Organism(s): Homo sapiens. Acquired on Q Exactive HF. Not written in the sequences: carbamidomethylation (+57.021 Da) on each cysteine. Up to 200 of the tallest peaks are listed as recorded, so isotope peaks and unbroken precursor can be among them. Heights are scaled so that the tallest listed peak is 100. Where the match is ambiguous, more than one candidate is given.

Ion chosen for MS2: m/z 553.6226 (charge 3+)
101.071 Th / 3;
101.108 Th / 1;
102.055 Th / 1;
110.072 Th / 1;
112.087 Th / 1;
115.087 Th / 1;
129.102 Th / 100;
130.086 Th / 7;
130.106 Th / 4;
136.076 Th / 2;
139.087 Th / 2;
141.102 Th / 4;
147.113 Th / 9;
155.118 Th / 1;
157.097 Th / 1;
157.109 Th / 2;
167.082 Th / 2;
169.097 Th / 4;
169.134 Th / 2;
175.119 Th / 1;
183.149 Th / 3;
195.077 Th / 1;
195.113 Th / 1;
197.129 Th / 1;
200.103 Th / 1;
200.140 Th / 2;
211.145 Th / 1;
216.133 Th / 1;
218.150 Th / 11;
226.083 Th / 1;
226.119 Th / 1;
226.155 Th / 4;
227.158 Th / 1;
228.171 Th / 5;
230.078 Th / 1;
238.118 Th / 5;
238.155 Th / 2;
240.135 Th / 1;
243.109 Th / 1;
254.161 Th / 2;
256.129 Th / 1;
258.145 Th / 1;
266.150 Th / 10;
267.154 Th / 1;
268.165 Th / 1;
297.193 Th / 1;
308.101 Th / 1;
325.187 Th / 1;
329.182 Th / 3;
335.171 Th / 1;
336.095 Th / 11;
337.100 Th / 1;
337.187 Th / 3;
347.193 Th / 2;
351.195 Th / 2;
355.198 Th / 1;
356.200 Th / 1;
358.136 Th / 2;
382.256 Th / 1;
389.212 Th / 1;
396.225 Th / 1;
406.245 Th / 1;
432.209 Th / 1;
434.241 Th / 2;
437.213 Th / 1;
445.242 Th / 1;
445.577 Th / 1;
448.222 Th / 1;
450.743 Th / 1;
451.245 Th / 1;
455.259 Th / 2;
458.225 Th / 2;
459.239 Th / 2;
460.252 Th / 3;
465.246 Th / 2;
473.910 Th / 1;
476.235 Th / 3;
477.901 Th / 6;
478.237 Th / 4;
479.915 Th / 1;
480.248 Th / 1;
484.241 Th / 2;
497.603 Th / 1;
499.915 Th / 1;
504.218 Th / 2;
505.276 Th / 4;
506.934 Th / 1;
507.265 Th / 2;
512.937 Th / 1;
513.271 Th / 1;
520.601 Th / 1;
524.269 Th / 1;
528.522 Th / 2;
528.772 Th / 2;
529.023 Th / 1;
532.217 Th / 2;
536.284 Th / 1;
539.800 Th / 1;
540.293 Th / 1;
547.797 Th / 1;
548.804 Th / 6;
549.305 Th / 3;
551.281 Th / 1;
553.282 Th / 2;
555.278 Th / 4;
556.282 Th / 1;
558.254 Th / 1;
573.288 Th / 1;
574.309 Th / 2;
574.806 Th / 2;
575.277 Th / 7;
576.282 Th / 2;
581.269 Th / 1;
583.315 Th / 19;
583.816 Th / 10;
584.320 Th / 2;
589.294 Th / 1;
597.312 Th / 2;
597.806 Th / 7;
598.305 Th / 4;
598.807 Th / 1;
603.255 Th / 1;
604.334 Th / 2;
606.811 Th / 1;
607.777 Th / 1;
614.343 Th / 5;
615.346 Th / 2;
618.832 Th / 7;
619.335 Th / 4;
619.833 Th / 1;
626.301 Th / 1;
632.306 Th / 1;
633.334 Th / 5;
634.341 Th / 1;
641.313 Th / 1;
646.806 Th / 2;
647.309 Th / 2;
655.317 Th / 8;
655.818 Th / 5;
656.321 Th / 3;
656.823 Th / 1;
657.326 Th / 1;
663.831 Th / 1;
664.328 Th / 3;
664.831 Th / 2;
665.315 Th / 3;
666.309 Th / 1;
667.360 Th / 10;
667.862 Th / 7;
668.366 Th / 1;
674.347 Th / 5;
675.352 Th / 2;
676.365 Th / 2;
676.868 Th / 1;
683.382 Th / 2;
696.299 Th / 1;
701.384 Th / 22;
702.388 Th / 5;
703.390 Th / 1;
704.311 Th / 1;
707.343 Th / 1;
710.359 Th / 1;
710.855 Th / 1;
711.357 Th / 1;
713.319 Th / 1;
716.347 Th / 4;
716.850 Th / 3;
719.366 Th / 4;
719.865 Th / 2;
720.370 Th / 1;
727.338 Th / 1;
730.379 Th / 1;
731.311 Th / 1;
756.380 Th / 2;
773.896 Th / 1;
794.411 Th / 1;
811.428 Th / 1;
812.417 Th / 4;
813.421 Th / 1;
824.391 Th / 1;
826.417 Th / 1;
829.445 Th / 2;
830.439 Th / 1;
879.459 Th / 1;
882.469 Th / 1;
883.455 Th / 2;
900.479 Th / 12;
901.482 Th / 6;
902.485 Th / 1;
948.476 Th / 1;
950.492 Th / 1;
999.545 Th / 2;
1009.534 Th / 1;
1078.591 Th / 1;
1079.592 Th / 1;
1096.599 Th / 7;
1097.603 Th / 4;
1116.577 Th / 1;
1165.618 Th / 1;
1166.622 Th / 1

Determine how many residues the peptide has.
Length: 15 residues.

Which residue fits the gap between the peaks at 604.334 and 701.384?
Between the peaks lies a gap of 97.050, matching proline (P), for which the residue mass is 97.053.

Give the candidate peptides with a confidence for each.
VKPAS[Phospho]PVAQPKEEAK, 99%

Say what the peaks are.
101.071 immonium Q, 101.108 immonium K, 102.055 immonium E, 129.102 y1-H2O, 130.086 y1-NH3, 130.106 y1-H2O iso1, 147.113 y1, 200.140 y2-H2O, 211.145 b2-NH3, 218.150 y2, 228.171 b2, 268.165 int PVA, 297.193 int KPA, 329.182 y3-H2O, 336.095 int PAS[Phospho], 337.100 int PAS[Phospho] iso1, 337.187 int PKE-H2O, 347.193 y3, 351.195 y6^2+, 355.198 int PKE, 396.225 int PVAQ, 450.743 y8^2+, 451.245 y8^2+ iso1, 458.225 y4-H2O, 476.235 y4, 477.901 y13^3+, 478.237 y13^3+ iso1, 484.241 int PKEE, 520.601 y14^3+, 532.217 int PAS[Phospho]PV, 539.800 y10-H2O^2+, 540.293 y10-NH3^2+, 548.804 y10^2+, 549.305 y10^2+ iso1, 555.278 int PKEEA, 556.282 int PKEEA iso1, 583.315 b11-H2O^2+, 583.816 b11-H2O^2+ iso1, 584.320 b11-H2O^2+ iso2, 603.255 int PAS[Phospho]PVA, 604.334 y5, 618.832 y12-H3PO4^2+, 619.335 y12-H3PO4^2+ iso1, 619.833 y12-H3PO4^2+ iso2, 632.306 y11^2+, 667.360 y13-H3PO4^2+, 667.862 y13-H3PO4^2+ iso1, 668.366 y13-H3PO4^2+ iso2, 701.384 y6, 702.388 y6 iso1, 703.390 y6 iso2, 707.343 y13-H2O^2+, 716.347 y13^2+, 716.850 y13^2+ iso1, 811.428 y7-H2O, 829.445 y7, 830.439 y7 iso1, 882.469 y8-H2O, 883.455 y8-NH3, 900.479 y8, 901.482 y8 iso1, 902.485 y8 iso2, 999.545 y9, 1078.591 y10-H2O, 1079.592 y10-H2O iso1, 1096.599 y10, 1097.603 y10 iso1, 1165.618 b11-H2O, 1166.622 b11-H2O iso1